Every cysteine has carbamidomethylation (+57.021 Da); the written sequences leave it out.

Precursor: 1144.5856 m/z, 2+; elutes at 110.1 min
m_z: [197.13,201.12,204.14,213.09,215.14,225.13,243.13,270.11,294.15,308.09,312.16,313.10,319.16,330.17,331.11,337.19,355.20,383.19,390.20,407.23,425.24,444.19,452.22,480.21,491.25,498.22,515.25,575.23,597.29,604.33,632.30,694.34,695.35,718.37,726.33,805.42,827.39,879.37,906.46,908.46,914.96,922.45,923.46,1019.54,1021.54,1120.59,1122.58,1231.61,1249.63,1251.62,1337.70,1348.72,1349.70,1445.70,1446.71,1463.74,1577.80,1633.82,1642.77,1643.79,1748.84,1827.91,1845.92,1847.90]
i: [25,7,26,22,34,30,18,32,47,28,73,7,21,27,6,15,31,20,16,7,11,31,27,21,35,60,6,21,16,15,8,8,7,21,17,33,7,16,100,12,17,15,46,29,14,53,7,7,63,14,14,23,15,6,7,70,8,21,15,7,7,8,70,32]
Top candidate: EISLPDGIDVETITSNLTADGK
Reliability: firm
Other contenders: none in contention
From protein: SHSP domain-containing protein (8032365, B7PWF4) | Protein positions: 154-175 | Organism: Ixodes scapularis | Measured neutral mass: 2287.157 Da
Assignments: [(201.12, "internal-IS"), (204.14, "y2"), (213.09, "internal-PD"), (215.14, "a2"), (225.13, "b2-H2O"), (243.13, "b2"), (270.11, "internal-PDG"), (312.16, "b3-H2O"), (319.16, "y3"), (330.17, "b3"), (383.19, "internal-LPDG"), (390.20, "y4"), (425.24, "b4-H2O"), (491.25, "y5"), (498.22, "internal-PDGID"), (597.29, "internal-PDGIDV"), (604.33, "y6"), (694.34, "b7-H2O"), (718.37, "y7"), (805.42, "y8"), (906.46, "y9"), (914.96, "y18-NH3++"), (922.45, "b9-H2O"), (923.46, "y18++"), (1019.54, "y10"), (1021.54, "b10-H2O"), (1120.59, "y11"), (1231.61, "y12-H2O"), (1249.63, "y12"), (1251.62, "b12-H2O"), (1348.72, "y13"), (1445.70, "y14-H2O"), (1446.71, "y14-NH3"), (1463.74, "y14"), (1633.82, "y16"), (1748.84, "y17"), (1827.91, "y18-H2O"), (1845.92, "y18")]

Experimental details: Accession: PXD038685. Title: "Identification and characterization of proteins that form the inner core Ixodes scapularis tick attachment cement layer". Species in the dataset: Ixodes scapularis and Oryctolagus cuniculus. Experimental condition: extract: urea protein extract, trypsin digest. The enzyme used for digestion was trypsin. Instrument used: Q Exactive HF.